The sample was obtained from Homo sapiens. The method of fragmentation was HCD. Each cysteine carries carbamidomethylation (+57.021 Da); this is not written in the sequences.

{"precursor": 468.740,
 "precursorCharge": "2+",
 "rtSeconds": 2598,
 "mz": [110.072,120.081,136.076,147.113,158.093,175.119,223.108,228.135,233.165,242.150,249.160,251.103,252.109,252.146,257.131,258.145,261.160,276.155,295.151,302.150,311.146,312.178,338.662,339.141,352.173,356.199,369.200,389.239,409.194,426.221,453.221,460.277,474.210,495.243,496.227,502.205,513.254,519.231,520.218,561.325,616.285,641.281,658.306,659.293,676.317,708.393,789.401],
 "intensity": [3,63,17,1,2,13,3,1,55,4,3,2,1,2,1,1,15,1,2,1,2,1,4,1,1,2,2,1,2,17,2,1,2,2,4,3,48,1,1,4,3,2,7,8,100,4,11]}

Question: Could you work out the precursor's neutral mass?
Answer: Subtract 1.00728 from the m/z and multiply the result by 2: 935.465 Da.

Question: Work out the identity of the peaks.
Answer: 175.119 y1 +R | 312.178 y2 +H | 369.200 y3 +G | 426.221 y4 +G | 513.254 y5 +S | 257.131 y5++ | 676.317 y6 +Y | 338.662 y6++ | 789.401 y7 +L | 261.160 b2 +FL | 158.093 y1-NH3 | 295.151 y2-NH3 | 352.173 y3-NH3 | 409.194 y4-NH3 | 495.243 y5-H2O | 496.227 y5-NH3 | 658.306 y6-H2O | 659.293 y6-NH3 | 233.165 a2 | 223.108 int. YS-CO | 251.103 int. YS | 252.109 int. GGH | 339.141 int. SGGH | 110.072 imm H | 120.081 imm F | 136.076 imm Y

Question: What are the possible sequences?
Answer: FLYSGGHR
How sure: near certain
Apparently also in the isolation window: GGLFTALEK (2+), giving 147.113 y1 | 228.135 b3 | 276.155 y2 | 389.239 y3 | 460.277 y4 | 561.325 y5 | 708.393 y6